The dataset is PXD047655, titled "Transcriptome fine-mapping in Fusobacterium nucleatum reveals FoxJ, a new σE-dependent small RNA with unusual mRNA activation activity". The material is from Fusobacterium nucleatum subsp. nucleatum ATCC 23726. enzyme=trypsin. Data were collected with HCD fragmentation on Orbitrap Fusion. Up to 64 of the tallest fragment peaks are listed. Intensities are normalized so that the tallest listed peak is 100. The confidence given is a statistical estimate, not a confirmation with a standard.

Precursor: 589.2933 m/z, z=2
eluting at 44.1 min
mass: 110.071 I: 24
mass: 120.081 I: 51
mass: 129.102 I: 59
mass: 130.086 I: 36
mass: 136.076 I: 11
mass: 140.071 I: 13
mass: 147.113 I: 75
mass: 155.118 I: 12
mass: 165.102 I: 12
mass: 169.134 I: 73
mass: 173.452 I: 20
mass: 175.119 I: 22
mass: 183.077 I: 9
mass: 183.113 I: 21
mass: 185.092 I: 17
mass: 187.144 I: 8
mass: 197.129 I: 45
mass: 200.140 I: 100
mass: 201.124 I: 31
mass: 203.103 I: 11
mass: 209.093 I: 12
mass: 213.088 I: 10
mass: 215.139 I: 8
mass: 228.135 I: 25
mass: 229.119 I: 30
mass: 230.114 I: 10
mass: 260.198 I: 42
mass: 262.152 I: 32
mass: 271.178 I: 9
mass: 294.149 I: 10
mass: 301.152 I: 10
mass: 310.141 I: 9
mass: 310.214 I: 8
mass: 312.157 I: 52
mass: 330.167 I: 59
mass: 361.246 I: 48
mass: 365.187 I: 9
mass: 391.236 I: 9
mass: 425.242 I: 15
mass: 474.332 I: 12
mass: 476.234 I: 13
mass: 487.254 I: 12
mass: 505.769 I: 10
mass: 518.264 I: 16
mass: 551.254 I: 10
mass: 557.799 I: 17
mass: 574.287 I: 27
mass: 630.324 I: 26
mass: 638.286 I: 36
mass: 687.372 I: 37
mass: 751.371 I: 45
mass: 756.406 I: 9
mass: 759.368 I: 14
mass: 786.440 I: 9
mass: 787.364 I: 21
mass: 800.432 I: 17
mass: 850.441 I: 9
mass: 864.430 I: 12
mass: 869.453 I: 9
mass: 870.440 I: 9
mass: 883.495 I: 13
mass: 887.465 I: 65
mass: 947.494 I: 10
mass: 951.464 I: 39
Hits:
* ETPVISGEAM[Oxidation]K (confidence 99%)
Chemical formula: C49H84N12O19S | Calculated mass: 1176.5696 Da | Cleavages seen: 8 of 10 | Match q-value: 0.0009 | Protein's organism: Fusobacterium nucleatum
Peak assignments:
129.10 → y_1-H2O
130.09 → y_1-NH3
147.11 → y_1
203.10 → a_2
213.09 → b_2-H2O
294.15 → y_2
310.14 → b_3-H2O
365.19 → y_3
487.25 → y_5-CH4SO
551.25 → y_5
574.29 → y_6-CH4SO
638.29 → y_6
687.37 → y_7-CH4SO
751.37 → y_7
786.44 → y_8-CH4SO
850.44 → y_8
883.50 → y_9-CH4SO
947.49 → y_9